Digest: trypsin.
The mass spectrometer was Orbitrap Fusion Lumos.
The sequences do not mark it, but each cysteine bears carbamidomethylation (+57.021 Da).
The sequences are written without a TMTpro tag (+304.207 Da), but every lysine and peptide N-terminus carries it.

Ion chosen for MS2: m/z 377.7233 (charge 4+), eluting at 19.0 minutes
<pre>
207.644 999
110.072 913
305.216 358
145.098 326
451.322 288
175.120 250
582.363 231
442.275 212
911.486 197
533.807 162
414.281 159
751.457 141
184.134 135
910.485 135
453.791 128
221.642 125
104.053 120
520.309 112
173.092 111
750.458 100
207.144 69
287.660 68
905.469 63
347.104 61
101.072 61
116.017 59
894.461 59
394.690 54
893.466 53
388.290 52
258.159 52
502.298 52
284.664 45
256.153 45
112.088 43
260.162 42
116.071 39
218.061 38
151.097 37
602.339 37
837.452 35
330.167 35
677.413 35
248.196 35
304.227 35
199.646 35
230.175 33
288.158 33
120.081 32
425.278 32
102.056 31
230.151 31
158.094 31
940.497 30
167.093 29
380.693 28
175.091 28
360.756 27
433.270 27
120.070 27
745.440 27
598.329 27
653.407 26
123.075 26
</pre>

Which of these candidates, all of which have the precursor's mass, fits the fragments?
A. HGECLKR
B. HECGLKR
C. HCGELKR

C
How many b and y ions match? 6 for A, 6 for B and 9 for C.

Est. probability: 0.98
Annotated peaks: imm H at 110.07, intact tag at 305.22, y1 at 175.12, b1 at 442.28, y6(2+) at 533.81, a1 at 414.28, y5(2+) at 453.79, b1(2+) at 221.64, int(CGE) at 347.10, b4(2+) at 394.69, imm R-17 at 112.09, b3(2+) at 330.17, y4(2+) at 425.28, imm E at 102.06, y1-17 at 158.09, y3(2+) at 360.76